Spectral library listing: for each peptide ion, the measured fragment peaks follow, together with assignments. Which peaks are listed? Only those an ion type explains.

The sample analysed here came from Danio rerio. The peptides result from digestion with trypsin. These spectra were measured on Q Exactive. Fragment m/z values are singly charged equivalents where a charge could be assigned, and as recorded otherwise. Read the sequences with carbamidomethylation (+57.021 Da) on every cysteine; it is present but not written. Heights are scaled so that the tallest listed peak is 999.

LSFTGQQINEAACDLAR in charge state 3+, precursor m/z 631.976
101.071 | 466 <Q immonium>
102.055 | 190 <E immonium>
120.081 | 946 <F immonium>
133.043 | 79 <C(cam) immonium>
173.128 | 263 <a2>
175.119 | 212 <y1>
183.113 | 72 <b2-H2O>
201.123 | 279 <b2>
246.156 | 115 <y2>
330.182 | 149 <b3-H2O>
359.237 | 274 <y3>
474.268 | 202 <y4>
634.297 | 699 <y5>
705.334 | 999 <y6>
744.369 | 109 <b7-H2O>
762.369 | 123 <b7>
776.368 | 608 <y7>
905.412 | 252 <y8>
1019.453 | 655 <y9>
Confidence: 99%